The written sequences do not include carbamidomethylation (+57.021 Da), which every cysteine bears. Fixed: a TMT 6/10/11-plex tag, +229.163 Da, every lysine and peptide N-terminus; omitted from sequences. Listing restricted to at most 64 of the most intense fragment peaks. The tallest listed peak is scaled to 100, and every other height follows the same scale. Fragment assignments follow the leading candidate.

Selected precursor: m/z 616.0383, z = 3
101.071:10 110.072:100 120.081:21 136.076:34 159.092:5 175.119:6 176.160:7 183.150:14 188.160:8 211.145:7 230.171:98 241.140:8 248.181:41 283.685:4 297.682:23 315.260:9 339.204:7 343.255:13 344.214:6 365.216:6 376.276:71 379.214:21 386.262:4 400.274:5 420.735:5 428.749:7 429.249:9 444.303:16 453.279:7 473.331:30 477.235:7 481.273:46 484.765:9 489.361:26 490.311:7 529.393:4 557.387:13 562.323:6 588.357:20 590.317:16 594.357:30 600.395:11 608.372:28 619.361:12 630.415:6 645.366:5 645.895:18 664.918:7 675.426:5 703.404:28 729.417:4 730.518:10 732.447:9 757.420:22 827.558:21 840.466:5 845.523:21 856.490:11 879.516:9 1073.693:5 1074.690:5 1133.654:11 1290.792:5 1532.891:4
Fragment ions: 376.276: y1 +K, 489.361: y2 +L, 827.558: y5 +PLQ, 344.214: b1 +N, 481.273: b2 +H, 241.140: b2^2, 594.357: b3 +L, 297.682: b3^2, 757.420: b4 +Y, 379.214: b4^2, 856.490: b5 +V, 428.749: b5^2, 600.395: y3-NH3, 453.279: a2, 183.150: PL-CO internal, 211.145: PL internal, 339.204: PLQ internal, 101.071: Imm-Q, 110.072: Imm-H, 136.076: Imm-Y, 230.171: tag ion
Candidate sequences:
1. NHLYVYPLQLK [very strong, 99%]
Modified residues: only the fixed ones
Formula: C83[13C]8H142N18[15N]2O20
Monoisotopic mass: 1845.0918 Da
Matched intensity: 55%
Bond coverage: 8 of 10
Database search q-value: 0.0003
Protein: Dedicator of cytokinesis protein 11 (DOCK11, Q5JSL3)
Location: 641-651
Protein's organism: Homo sapiens

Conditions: The origin of the sample is Homo sapiens. Experimental condition: run type: fraction series; material: synovial tissue; mixed groups: rheumatoid arthritis pools and osteoarthritis pools; extract: high pH reversed-phase peptide fraction. Digested with trypsin. Fragment spectra were generated by HCD and measured on Q Exactive.